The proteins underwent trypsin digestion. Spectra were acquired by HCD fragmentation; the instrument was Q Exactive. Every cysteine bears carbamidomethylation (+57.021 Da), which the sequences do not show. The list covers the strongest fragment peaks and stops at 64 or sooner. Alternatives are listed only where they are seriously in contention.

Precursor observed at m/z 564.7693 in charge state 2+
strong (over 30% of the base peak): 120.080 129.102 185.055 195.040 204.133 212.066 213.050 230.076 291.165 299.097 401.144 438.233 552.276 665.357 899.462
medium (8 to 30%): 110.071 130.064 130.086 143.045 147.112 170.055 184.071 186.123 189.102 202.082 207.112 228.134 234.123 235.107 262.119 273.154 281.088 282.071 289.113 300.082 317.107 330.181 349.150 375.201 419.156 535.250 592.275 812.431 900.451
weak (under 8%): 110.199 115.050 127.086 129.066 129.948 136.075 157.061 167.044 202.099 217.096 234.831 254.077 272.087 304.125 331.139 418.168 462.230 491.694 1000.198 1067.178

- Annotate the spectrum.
  y1 at 147.112, y2 at 204.133, y3 at 291.165, y4 at 438.233, y5 at 552.276, y6 at 665.357, y7 at 812.431, y8 at 899.462, b2 at 230.076, b3 at 317.107, y1-18 at 129.102, y1-17 at 130.086, y2-18 at 186.123, y3-18 at 273.154, y5-17 at 535.250, b2-18 at 212.066, b2-17 at 213.050, b3-18 at 299.097, b3-17 at 300.082, a2 at 202.082, a3 at 289.113, SF-28 internal at 207.112, SF-18 internal at 217.096, LN internal at 228.134, NF-28 internal at 234.123, SF internal at 235.107, NF internal at 262.119, NSF-18 internal at 331.139, NSF internal at 349.150, FLN internal at 375.201, NSFL internal at 462.230, Imm-F at 120.080

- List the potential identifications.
  DNSFLNFSGK
Probability correct: 99%

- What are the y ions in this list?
  y1, y2, y3, y4, y5, y6, y7 and y8.

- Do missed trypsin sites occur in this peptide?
  No, none.

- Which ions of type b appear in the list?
  b2 and b3.